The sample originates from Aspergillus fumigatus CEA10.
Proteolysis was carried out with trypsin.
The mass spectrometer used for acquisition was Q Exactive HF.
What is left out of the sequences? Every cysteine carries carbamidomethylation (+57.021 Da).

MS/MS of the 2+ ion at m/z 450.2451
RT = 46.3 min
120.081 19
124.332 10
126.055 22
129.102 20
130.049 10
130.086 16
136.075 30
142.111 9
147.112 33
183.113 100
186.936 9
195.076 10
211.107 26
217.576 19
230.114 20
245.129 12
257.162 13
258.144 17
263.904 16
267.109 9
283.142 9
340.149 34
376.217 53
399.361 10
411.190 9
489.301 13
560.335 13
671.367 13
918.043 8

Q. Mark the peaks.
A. y1 +K 147.112; y3 +TQ 376.217; y4 +I 489.301; y5 +A 560.335; b2 +[Gln->pyro-Glu]-QV 211.107; b3 +E 340.149; b4 +A 411.190; y1-H2O 129.102; y1-NH3 130.086; y2-H2O 257.162; y2-NH3 258.144; y6-H2O 671.367; a2 183.113; TQ internal 230.114

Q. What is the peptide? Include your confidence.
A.
1. [Gln->pyro-Glu]-QVEAITQK	near certain

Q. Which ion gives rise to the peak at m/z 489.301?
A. For m/z 489.301, the assignment is y4: the last 4 residues (ITQK), charge 1+.

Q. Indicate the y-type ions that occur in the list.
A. y1, y3, y4 and y5.

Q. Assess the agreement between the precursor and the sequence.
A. The error is -0.4 ppm, given a calculated m/z of 450.2453.

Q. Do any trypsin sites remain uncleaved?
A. No site was missed.